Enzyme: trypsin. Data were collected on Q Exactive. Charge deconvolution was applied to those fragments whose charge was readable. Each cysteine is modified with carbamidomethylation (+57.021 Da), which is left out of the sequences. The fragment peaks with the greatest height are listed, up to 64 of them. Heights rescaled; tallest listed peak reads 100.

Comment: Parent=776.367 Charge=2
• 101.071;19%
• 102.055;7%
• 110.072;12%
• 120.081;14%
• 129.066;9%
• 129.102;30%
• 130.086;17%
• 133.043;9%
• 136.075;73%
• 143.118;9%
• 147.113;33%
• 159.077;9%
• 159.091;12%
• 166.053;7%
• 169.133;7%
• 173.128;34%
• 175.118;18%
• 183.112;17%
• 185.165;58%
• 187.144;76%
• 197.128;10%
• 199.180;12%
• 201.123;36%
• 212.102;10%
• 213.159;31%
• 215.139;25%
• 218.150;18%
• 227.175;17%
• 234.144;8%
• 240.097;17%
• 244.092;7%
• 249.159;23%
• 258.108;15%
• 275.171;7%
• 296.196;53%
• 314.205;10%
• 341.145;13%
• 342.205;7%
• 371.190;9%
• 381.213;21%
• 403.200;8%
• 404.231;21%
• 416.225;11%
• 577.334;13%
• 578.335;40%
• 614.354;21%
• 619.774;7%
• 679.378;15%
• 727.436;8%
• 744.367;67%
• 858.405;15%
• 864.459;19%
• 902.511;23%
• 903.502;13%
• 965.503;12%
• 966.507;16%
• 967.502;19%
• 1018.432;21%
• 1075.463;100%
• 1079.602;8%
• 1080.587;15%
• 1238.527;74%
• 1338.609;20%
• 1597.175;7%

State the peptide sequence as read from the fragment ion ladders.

The precursor at m/z 776.367 with charge 2+ has a neutral mass of 1550.719 Da.

Beginning at water plus a proton (19.018), read the y ions from the C-terminus:
y1 147.113: +128.095 = K
y2 218.150: +71.037 = A
y3 404.231: +186.081 = W
y? 744.367: +340.136 = an unread stretch
y? 858.405: +114.038 = N
y? 1018.432: +160.027 = C(+57.02)
y? 1075.463: +57.031 = G
y? 1238.527: +163.064 = Y
Final y -> MH+: 313.20 = an unread stretch

b ladder, starting at 1.007 for a proton, read from the N-terminus:
b2 201.123: +200.116 = possibly L/I + S, or T + V (order not shown)
b3 314.205: +113.082 = L/I

Sequence with mass gaps: [200.116]LYGCN[340.136]WAK. I and L are not distinguished.

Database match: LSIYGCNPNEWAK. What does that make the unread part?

LS weighs 200.116, for the gap of 200.116.
PNE weighs 340.138, for the gap of 340.136.
The whole peptide comes to 1550.719 Da, against 1550.719 measured.

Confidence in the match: secure
Annotated peaks:
147.113: y1
218.150: y2
404.231: y3
744.367: y6
858.405: y7
1018.432: y8
1075.463: y9
1238.527: y10
619.774: y10^2+
201.123: b2
314.205: b3
129.102: y1-H2O
130.086: y1-NH3
183.112: b2-H2O
296.196: b3-H2O
173.128: a2
212.102: internal NP
244.092: internal NE
341.145: internal PNE
102.055: imm E
133.043: imm C(cam)
136.075: imm Y
159.091: imm W